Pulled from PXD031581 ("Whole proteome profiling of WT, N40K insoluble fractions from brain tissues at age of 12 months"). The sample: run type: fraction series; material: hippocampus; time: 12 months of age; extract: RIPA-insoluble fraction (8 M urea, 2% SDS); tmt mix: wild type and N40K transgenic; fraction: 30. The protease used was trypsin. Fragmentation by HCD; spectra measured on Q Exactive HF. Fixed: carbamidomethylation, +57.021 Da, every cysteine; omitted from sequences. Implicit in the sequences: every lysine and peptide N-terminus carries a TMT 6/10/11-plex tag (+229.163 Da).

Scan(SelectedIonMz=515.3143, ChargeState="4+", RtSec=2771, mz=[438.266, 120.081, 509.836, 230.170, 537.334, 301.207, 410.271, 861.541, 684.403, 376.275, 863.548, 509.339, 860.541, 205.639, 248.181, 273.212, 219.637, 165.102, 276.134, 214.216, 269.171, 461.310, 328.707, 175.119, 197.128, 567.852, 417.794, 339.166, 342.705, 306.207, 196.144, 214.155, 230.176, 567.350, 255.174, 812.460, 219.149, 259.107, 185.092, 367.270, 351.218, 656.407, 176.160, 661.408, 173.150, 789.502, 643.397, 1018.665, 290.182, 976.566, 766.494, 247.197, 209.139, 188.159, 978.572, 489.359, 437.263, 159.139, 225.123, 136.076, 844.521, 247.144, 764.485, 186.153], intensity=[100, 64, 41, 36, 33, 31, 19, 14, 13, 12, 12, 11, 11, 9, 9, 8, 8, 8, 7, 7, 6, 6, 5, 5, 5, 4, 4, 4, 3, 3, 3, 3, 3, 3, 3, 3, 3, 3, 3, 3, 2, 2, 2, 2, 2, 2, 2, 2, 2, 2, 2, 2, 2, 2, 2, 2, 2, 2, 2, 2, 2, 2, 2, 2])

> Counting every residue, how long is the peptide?
It has 12 residues.

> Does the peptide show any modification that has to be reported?
No modifications to list.

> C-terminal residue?
K, that is, lysine.

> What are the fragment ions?
376.275 y1 +K
367.270 y2^2 +K
417.794 y3^2 +T
461.310 y4^2 +S
1018.665 y5 +P
509.836 y5^2
567.350 y6^2 +D
301.207 b1 +A
438.266 b2 +H
219.637 b2^2
537.334 b3 +V
269.171 b3^2
684.403 b4 +F
342.705 b4^2
812.460 b5 +Q
273.212 a1
410.271 a2
509.339 a3
656.407 a4
185.092 int. PS
219.149 int. VF-CO
247.144 int. VF
276.134 int. FQ
643.397 int. PSTK
120.081 immonium F
230.170 tag ion
567.852 y6^2 iso1

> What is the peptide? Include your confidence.
AHVFQIDPSTKK (99%)

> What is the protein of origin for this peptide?
Homer protein homolog 2 (Homer2, Q9QWW1), residues 11 to 22.